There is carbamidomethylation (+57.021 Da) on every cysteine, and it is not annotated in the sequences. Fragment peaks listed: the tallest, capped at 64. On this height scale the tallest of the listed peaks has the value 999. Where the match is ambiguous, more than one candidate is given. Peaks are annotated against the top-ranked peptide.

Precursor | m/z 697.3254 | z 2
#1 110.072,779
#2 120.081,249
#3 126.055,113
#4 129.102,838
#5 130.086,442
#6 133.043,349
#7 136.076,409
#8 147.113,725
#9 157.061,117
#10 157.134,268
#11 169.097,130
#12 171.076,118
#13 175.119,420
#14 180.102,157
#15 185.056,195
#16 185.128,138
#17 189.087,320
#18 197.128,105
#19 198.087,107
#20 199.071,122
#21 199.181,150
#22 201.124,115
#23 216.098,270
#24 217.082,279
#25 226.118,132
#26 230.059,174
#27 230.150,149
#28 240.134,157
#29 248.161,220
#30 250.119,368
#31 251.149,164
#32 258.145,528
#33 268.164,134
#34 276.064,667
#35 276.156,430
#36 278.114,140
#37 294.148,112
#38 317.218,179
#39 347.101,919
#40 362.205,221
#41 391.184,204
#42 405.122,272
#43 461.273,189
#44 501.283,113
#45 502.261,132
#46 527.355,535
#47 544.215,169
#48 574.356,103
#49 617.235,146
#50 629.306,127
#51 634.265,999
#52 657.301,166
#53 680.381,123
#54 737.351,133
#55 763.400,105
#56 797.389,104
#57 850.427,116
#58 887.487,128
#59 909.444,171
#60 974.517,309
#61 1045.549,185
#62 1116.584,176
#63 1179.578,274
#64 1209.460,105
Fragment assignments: 110.07: imm(H); 120.08: imm(F); 129.10: y1-18; 130.09: y1-17; 136.08: imm(Y); 147.11: y1; 250.12: a2; 258.15: y2-18; 276.16: y2; 278.11: b2; 391.18: y3; 544.22: b4; 629.31: a5; 657.30: b5; 737.35: y6; 850.43: y7
Best hit: NYEHLFQAN[Deamidated]EK
Certainty: 99%
Alternatives: none in contention
Molecular formula: C62H88N16O21
Calculated monoisotopic mass: 1392.6310 Da
Cleavages seen: 6 of 10
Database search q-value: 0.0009
Protein: Mitochondrial import inner membrane translocase subunit Tim16 (LOC118277868, A0A2H1WAB1)
Position in protein: 78-88
Species: Spodoptera frugiperda
Precursor neutral mass: 1392.636 Da

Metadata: Species in the dataset: Spodoptera frugiperda and Trichoplusia ni. The sample: strain: Sf21; material: cells; extract: tryptic peptides, high pH reversed-phase prefractionated; method: MaxQuant Andromeda peak list, HCD FTMS. The digest was prepared with trypsin. Processing: isotope clusters collapsed and converted to charge 1; other peaks left as measured.